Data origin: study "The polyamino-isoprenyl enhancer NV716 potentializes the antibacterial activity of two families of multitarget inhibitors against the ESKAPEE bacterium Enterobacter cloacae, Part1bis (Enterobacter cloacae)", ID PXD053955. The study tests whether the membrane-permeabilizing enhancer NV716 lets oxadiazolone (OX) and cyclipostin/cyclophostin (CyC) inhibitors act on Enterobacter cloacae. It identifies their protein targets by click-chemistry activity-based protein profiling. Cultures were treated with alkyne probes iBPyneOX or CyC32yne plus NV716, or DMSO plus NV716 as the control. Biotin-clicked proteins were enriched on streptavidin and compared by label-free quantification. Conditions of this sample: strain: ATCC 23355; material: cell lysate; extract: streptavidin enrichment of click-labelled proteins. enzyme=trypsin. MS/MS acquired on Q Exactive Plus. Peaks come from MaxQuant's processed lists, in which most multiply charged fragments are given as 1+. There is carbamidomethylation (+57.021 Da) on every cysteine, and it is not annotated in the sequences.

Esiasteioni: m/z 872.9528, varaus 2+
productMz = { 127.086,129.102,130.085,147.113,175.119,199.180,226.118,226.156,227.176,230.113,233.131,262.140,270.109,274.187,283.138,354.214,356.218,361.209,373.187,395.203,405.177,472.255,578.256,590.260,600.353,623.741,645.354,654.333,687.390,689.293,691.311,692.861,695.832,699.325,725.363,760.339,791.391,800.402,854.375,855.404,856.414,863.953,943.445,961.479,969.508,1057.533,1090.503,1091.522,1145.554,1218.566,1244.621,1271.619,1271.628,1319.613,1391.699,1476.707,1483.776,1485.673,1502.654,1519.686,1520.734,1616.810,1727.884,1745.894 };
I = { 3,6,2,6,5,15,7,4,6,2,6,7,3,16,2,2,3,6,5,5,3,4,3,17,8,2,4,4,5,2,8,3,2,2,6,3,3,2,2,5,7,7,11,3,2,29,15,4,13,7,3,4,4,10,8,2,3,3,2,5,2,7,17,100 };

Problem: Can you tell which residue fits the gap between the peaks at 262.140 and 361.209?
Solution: The gap equals 99.069 and corresponds to valine (V), which has a residue mass of 99.068.

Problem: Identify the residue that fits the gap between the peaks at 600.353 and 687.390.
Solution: The peaks are 87.037 apart, matching serine (S) with residue mass 87.032.

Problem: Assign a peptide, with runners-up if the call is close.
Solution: KPQFVSPGQMGNIVDK
Assignment confidence: confident, 99%

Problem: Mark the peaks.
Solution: 1145.55 y11; 600.35 b5; 1391.70 y13; 863.95 precursor-H2O++; 262.14 y2; 1616.81 y15; 361.21 y3; 129.10 y1-H2O; 147.11 y1; 687.39 b6; 373.19 PQF internal; 1271.62 b12; 472.26 PQFV internal; 226.16 b2; 645.35 y6; 961.48 y9; 1244.62 y12; 791.39 b15-NH3++; 692.86 b13++; 1483.78 b14; 283.14 PGQ internal; 354.21 b3; 969.51 b9; 800.40 y15-NH3++; 130.09 y1-NH3

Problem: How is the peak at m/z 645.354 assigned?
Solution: m/z 645.354 is y6: the last 6 residues (GNIVDK), charge 1+.

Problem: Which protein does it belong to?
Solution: 2-dehydro-3-deoxyphosphooctonate aldolase (kdsA, A0AA42R2A8), residues 139 to 154.